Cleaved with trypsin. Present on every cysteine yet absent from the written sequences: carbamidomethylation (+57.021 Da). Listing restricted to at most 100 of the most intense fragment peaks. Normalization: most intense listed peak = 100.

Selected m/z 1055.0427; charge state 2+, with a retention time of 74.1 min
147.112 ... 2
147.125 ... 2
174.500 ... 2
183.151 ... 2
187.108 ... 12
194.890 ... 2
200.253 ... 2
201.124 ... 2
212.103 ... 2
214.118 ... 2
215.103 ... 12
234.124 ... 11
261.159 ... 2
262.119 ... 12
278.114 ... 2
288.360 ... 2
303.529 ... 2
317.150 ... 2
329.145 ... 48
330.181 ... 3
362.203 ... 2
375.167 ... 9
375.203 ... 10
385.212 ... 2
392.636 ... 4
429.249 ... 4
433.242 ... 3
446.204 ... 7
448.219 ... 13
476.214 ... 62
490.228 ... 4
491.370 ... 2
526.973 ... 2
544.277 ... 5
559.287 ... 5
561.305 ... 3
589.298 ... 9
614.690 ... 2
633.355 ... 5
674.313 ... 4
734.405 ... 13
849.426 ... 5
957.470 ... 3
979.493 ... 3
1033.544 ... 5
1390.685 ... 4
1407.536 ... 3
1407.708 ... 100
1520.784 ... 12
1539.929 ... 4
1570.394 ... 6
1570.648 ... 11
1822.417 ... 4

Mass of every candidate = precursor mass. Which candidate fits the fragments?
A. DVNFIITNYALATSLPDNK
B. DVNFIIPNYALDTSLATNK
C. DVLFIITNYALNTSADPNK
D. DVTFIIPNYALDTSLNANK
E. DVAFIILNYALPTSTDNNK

Choice B (DVNFIIPNYALDTSLATNK).

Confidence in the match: 99%
Peaks accounted for: y(13) = 1407.71, b(4) = 476.21, b(3) = 329.15, y(7) = 734.41, a(4) = 448.22, y(14) = 1520.78, a(2) = 187.11, internal NF = 262.12, b(2) = 215.10, internal NF-CO = 234.12, internal NFI = 375.20, b(5) = 589.30, internal PNY = 375.17, internal PNYA = 446.20, y(6) = 633.36, y(8) = 849.43, internal PNYAL = 559.29, y(10) = 1033.54, y(13)-NH3 = 1390.69, internal PNYALD = 674.31, y(4) = 433.24, a(5) = 561.31, internal PN = 212.10, y(2) = 261.16, y(1) = 147.11, y(3) = 362.20, internal VN = 214.12, internal NY = 278.11, internal SL = 201.12